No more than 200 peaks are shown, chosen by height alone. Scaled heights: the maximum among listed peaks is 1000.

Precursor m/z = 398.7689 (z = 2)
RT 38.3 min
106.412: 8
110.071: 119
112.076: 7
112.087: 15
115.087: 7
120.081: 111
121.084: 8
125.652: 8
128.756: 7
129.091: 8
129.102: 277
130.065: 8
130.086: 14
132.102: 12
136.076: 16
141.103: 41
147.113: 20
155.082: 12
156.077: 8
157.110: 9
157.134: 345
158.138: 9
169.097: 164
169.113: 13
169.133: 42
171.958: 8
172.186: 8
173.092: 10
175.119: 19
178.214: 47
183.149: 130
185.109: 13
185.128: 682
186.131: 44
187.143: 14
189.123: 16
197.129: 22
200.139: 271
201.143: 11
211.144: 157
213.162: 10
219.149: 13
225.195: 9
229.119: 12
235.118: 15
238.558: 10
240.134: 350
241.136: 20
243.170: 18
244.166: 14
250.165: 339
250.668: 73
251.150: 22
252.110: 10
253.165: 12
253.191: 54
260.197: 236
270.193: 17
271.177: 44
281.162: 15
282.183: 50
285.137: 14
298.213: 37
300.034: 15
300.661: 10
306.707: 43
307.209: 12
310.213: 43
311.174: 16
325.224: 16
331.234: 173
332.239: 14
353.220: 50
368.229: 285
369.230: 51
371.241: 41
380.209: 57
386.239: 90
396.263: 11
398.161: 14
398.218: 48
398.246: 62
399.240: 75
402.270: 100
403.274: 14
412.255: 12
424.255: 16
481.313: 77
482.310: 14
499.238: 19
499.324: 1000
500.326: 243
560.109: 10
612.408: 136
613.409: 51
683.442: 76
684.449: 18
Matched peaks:
y1 132.10
y2 260.20
y3 331.23
y4 402.27
y5 499.32
y5^2 250.17
y6 612.41
y6^2 306.71
y7 683.44
b2 185.13
b3 298.21
y2-NH3 243.17
a2 157.13
int PA-CO 141.10
int PA 169.10
int IP-CO 183.15
int AK 200.14
int IP 211.14
int PAA 240.13
int AAK 271.18
int AIP 282.18
int AIPA 353.22
int PAAK 368.23
a2+i 158.14
b2+i 186.13
int AK+i 201.14
int PAA+i 241.14
y5^2+i 250.67
y6^2+i 307.21
y3+i 332.24
int PAAK+i 369.23
y4+i 403.27
y5+i 500.33
y6+i 613.41
y7+i 684.45
Best hit: LAIPAAKL
ID confidence: high
Mass error: +1.8 ppm | Share of listed intensity explained: 75% | Backbone bonds with an ion: 7 of 7 | Specificity: one end was not made by the enzyme | Order not fixed by the main ion series: none

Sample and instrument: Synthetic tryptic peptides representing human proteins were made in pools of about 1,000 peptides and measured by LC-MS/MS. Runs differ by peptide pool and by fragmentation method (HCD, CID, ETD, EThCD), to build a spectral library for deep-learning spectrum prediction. Experimental condition: run type: standard; material: synthetic tryptic peptide pool. Mass spectrometer Orbitrap Fusion ETD, fragmentation HCD. The peptides are synthetic standards.